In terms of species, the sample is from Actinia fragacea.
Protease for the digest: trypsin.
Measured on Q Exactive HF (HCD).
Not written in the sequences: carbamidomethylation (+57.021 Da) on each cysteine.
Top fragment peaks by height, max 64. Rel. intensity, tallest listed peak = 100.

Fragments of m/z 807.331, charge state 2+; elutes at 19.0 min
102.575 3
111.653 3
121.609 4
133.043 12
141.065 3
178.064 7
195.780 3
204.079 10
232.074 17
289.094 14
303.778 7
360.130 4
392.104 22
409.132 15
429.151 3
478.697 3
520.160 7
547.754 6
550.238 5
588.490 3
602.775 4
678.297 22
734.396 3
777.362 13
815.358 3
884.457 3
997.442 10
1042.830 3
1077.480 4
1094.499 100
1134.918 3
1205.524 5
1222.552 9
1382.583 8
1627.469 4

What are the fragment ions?
550.238: y4, 678.297: y6 +GA, 777.362: y7 +V, 997.442: y9 +GY, 1094.499: y10 +P, 547.754: y10^2, 1222.552: y11 +Q, 1382.583: y12 +C, 232.074: b2 +CA, 392.104: b3 +C, 520.160: b4 +Q, 1077.480: y10-NH3, 1205.524: y11-NH3, 602.775: y11-H2O^2, 133.043: a1, 204.079: a2, 289.094: int(CQ), 360.130: int(ACQ)

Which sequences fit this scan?
CACQPGYVGATCNR
ID confidence: high